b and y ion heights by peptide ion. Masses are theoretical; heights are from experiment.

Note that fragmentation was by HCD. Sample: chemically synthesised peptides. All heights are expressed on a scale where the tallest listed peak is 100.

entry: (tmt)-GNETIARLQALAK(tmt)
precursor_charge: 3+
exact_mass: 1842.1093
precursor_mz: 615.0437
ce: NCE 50
mz,intensity,Ion
287.192,24,b_1
376.276,42,y_1
401.235,40,b_2
447.313,46,y_2
486.277,6,b_7^2+
530.277,86,b_3
560.397,16,y_3
606.849,4,b_9^2+
631.325,100,b_4
631.434,13,y_4
642.367,1,b_10^2+
744.409,36,b_5
759.493,3,y_5
815.446,18,b_6
872.577,3,y_6
1084.631,1,b_8
1212.690,2,b_9
1283.727,1,b_10
$$$$

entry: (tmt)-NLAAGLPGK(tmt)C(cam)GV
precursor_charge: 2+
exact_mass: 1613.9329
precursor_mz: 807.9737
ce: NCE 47
mz,intensity,Ion
335.138,3,y_3
344.213,100,b_1
457.297,43,b_2
528.334,36,b_3
599.371,23,b_4
656.393,34,b_5
692.396,4,y_4
749.418,5,y_5
769.477,5,b_6
846.471,22,y_6
1016.576,1,y_8
$$$$

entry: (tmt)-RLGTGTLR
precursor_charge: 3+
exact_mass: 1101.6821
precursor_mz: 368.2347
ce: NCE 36
mz,intensity,Ion
175.119,100,y_1
193.639,26,b_1^2+
195.129,3,y_3^2+
250.181,1,b_2^2+
278.692,2,b_3^2+
288.203,25,y_2
329.216,2,b_4^2+
357.727,16,b_5^2+
389.251,19,y_3
408.250,36,b_6^2+
446.272,60,y_4
547.320,18,y_5
604.341,27,y_6
714.446,3,b_5
717.425,18,y_7
815.494,6,b_6
$$$$

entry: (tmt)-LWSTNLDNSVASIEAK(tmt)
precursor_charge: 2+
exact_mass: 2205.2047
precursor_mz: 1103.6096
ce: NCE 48
mz,intensity,Ion
343.254,100,b_1
376.276,24,y_1
447.313,24,y_2
529.334,32,b_2
576.355,10,y_3
616.366,19,b_3
689.440,9,y_4
717.413,8,b_4
776.472,4,y_5
831.456,14,b_5
847.509,3,y_6
944.540,3,b_6
946.577,1,y_7
1059.567,7,b_7
1173.610,3,b_8
1260.642,1,b_9
$$$$

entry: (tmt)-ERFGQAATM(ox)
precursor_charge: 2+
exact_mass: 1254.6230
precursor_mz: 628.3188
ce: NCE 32
mz,intensity,Ion
166.053,59,y_1
267.101,49,y_2
338.138,6,y_3
359.213,10,b_1
360.206,14,b_4^2+
409.175,4,y_4
424.235,23,b_5^2+
459.753,32,b_6^2+
495.272,76,b_7^2+
515.314,10,b_2
545.796,100,b_8^2+
662.382,4,b_3
719.404,10,b_4
847.462,14,b_5
897.425,4,y_8
918.500,21,b_6
989.537,44,b_7
1090.584,14,b_8
$$$$

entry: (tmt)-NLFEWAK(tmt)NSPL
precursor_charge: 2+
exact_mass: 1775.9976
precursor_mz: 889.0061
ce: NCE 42
mz,intensity,Ion
229.155,18,y_2
316.187,2,y_3
344.213,100,b_1
457.297,55,b_2
587.327,2,y_8^2+
604.366,37,b_3
674.395,15,b_7^2+
731.416,14,b_8^2+
733.408,61,b_4
774.932,5,b_9^2+
787.488,13,y_5
858.525,12,y_6
919.488,19,b_5
990.525,15,b_6
1044.604,7,y_7
1173.646,4,y_8
1320.715,3,y_9
$$$$

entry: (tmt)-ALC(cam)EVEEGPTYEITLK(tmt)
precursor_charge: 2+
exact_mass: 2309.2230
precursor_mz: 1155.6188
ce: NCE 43
mz,intensity,Ion
301.207,100,b_1
376.276,68,y_1
414.291,54,b_2
489.360,33,y_2
574.322,48,b_3
590.407,35,y_3
703.365,97,b_4
703.492,14,y_4
802.433,41,b_5
832.534,7,y_5
931.476,37,b_6
995.597,3,y_6
1060.518,20,b_7
1117.540,13,b_8
1250.719,3,y_9
1315.640,2,b_10
$$$$

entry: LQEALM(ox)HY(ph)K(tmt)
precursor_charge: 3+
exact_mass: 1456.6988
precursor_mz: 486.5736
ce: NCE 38
mz,intensity,Ion
242.150,25,b_2
376.276,53,y_1
378.686,100,y_3^2+
420.208,93,b_7^2+
452.203,41,y_4^2+
508.746,16,y_5^2+
544.264,21,y_6^2+
608.785,13,y_7^2+
619.305,78,y_2
756.364,44,y_3
839.408,21,b_7
$$$$

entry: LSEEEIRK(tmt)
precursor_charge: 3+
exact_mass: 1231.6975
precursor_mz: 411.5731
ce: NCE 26
mz,intensity,Ion
201.123,4,b_2
323.234,5,y_3^2+
376.276,2,y_1
387.755,2,y_4^2+
452.277,9,y_5^2+
516.798,37,y_6^2+
560.314,100,y_7^2+
$$$$

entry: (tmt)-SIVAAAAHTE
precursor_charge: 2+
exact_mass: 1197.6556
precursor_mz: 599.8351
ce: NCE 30
mz,intensity,Ion
148.060,2,y_1
249.108,13,y_2
317.202,4,b_1
386.167,36,y_3
430.286,6,b_2
457.204,9,y_4
475.785,77,b_8^2+
526.309,75,b_9^2+
528.241,3,y_5
529.355,9,b_3
670.315,1,y_7
671.429,22,b_5
742.466,40,b_6
769.384,1,y_8
813.503,100,b_7
882.468,1,y_9
950.562,3,b_8
$$$$

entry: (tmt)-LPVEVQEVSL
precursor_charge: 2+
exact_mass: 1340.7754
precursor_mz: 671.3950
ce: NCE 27
mz,intensity,Ion
132.102,5,y_1
219.134,39,y_2
318.202,8,y_3
343.254,11,b_1
447.245,3,y_4
539.375,16,b_3
575.304,3,y_5
668.418,100,b_4
767.486,83,b_5
895.545,35,b_6
1024.588,65,b_7
1123.656,23,b_8
$$$$